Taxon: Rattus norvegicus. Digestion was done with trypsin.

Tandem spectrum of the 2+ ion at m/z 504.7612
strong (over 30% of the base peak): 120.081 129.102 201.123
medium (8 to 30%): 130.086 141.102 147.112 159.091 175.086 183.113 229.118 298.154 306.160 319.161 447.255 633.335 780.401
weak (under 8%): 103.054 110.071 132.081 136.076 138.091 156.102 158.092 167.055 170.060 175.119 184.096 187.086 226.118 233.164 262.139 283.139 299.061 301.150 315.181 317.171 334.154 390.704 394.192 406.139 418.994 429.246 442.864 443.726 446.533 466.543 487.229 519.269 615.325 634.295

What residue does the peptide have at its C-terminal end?
Lysine, written K.

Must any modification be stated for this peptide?
No, there is none to report.

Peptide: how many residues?
It has 8 residues.

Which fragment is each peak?
y1 +K	147.11
y2 +D	262.14
y3 +G	319.16
y4 +K	447.26
y5 +W	633.34
y5(2+)	317.17
y6 +F	780.40
y6(2+)	390.70
b2 +DL	229.12
y1-18	129.10
y1-17	130.09
y3-18	301.15
y4-18	429.25
y5-18	615.33
a2	201.12
internal FW-28	306.16
internal WK	315.18
internal FW	334.15
internal WKGD	487.23
internal FWKG	519.27
F immonium	120.08
W immonium	159.09

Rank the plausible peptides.
1) DLFWKGDK [99%]

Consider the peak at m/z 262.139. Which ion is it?
The annotation at m/z 262.139 is y2, which stands for the last 2 residues (DK), charge 1+.

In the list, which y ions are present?
y1, y2, y3, y4, y5 and y6.